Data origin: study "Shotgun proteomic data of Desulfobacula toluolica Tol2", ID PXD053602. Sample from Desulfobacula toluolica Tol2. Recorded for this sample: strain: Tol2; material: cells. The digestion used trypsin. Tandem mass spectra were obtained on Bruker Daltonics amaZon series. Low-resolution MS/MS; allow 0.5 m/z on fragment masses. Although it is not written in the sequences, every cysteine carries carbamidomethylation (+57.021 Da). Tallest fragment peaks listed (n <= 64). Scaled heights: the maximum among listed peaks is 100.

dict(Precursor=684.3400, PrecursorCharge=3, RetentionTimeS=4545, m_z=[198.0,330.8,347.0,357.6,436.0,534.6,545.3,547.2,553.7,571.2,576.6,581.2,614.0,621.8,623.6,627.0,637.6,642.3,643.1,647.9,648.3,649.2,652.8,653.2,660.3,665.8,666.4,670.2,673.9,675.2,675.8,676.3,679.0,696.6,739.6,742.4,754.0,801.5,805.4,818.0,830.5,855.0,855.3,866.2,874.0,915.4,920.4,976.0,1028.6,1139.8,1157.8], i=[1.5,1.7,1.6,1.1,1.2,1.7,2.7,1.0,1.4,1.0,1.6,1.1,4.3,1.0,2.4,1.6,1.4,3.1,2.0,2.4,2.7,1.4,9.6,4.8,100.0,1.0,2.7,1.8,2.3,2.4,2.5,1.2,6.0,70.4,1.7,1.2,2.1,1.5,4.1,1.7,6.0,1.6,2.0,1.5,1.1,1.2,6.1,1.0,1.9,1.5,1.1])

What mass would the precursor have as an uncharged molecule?
2049.998 Da, obtained as 3 × (m/z − 1.00728).

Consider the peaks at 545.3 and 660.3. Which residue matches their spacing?
The step is 115.0; aspartate (D) has residue mass 115.0 and matches it.

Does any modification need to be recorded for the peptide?
Negative.

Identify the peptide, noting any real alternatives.
TSDLKDPHENLNNLLATR (prob. 99%)

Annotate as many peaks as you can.
545.3 = b5, 642.3 = b6-H2O, 648.3 = y11²⁺, 660.3 = b6, 673.9 = b12-H2O²⁺, 696.6 = y12²⁺, 754.0 = y13²⁺

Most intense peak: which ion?
At m/z 660.3 the ion is b6, which denotes the first 6 residues (TSDLKD), charge 1+.